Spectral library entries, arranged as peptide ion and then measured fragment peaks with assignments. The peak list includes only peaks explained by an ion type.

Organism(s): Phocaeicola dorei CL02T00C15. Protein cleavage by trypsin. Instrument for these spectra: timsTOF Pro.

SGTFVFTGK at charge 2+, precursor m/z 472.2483
305.181 [293] y3
452.251 [592] y4
463.743 [271] precursor-17^2
551.317 [999] y5
698.386 [664] y6
ID confidence: almost certain

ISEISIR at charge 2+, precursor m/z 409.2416
312.157 [31] b3-18
330.165 [15] b3
358.207 [28] y3-17
375.234 [139] y3
417.200 [24] int(SEIS)
471.292 [33] y4-17
488.319 [218] y4
599.352 [43] y5-18
600.332 [11] y5-17
617.361 [412] y5
686.381 [67] y6-18
704.392 [999] y6
ID confidence: almost certain

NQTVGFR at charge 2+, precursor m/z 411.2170
379.208 [612] y3
478.280 [510] y4
579.326 [999] y5
690.361 [164] y6-17
707.391 [156] y6
ID confidence: almost certain